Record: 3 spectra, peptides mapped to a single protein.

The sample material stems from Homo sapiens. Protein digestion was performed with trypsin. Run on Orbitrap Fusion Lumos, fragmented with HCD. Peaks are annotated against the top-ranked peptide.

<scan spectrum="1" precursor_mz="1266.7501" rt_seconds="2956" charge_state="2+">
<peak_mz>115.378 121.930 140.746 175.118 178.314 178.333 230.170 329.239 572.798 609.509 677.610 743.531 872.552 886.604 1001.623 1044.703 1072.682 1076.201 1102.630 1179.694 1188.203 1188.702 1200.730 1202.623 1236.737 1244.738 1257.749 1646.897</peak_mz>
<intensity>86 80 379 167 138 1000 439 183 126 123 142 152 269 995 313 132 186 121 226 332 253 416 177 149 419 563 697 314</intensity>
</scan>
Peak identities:
ion	m/z
y1	175.12
y5	886.60
y6	1001.62
y15^2	1102.63
b1	329.24
b3	743.53
b4	872.55
b6	1072.68
b7	1200.73
b11	1646.90
b15^2	1179.69
precursor-H2O^2	1257.75
cleaved tag	230.17
Top hit: (tmt)-VGK(tmt)ETVQTTEDQILK(tmt)R
Confidence in the match: 99%
Other contenders: -

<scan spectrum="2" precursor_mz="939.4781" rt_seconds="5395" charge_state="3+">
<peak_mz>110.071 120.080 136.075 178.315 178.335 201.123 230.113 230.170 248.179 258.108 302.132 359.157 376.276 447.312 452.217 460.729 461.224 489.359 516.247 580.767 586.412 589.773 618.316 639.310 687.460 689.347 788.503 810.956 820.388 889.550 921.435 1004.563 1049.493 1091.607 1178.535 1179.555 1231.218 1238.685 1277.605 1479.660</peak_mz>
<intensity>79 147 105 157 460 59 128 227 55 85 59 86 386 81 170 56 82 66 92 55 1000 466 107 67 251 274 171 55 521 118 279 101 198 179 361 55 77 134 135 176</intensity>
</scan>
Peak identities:
ion	m/z
y1	376.28
y2	489.36
y3	586.41
y4	687.46
y5	788.50
y6	889.55
y8	1091.61
y9	1238.69
b3	618.32
b4	689.35
b5	820.39
b6	921.44
b7	1049.49
b8	1178.54
b9	1277.61
b11	1479.66
int. TQ	230.11
int. QE	258.11
int. VSD	302.13
int. TQE	359.16
imm F	120.08
cleaved tag	230.17
Top hit: (tmt)-MQEAMTQEVSDVFSDTTTPIK(tmt)
Confidence in the match: 99%
Other contenders: -

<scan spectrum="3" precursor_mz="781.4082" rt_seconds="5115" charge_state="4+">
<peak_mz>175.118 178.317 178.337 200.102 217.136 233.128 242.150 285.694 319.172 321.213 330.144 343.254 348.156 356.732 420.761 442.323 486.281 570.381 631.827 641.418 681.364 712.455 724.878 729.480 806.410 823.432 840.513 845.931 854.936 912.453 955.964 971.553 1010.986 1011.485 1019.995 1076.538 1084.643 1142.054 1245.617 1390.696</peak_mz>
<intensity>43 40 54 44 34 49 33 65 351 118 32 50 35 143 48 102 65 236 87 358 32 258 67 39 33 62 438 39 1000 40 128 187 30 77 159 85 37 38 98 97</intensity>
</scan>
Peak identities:
ion	m/z
y1	175.12
y3	319.17
y7	823.43
y11^2	631.83
y12^2	681.36
y13^2	724.88
y14^2	806.41
y15^2	854.94
y16^2	912.45
y17^2	955.96
y18^2	1020.00
y19^2	1076.54
y20^2	1142.05
y25^2	1390.70
b1	343.25
b2	442.32
b3	570.38
b4	641.42
b5	712.46
b6	840.51
b7	971.55
b8	1084.64
y11-NH3	1245.62
y15-H2O^2	845.93
y18-H2O^2	1010.99
y18-NH3^2	1011.49
int. QA	200.10
int. LQ	242.15
int. PYS-H2O	330.14
int. PYS	348.16
Top hit: (tmt)-LVQAAQMLQSDPYSVPARDYLIDGSR
Confidence in the match: 99%
Other contenders: -

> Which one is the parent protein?
Vinculin (VCL, P18206).

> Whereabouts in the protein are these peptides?
VGKETVQTTEDQILKR (57-72), LVQAAQMLQSDPYSVPARDYLIDGSR (88-113), MQEAMTQEVSDVFSDTTTPIK (587-607).

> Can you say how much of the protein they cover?
The protein has 1134 residues and they cover 63 of them (6%).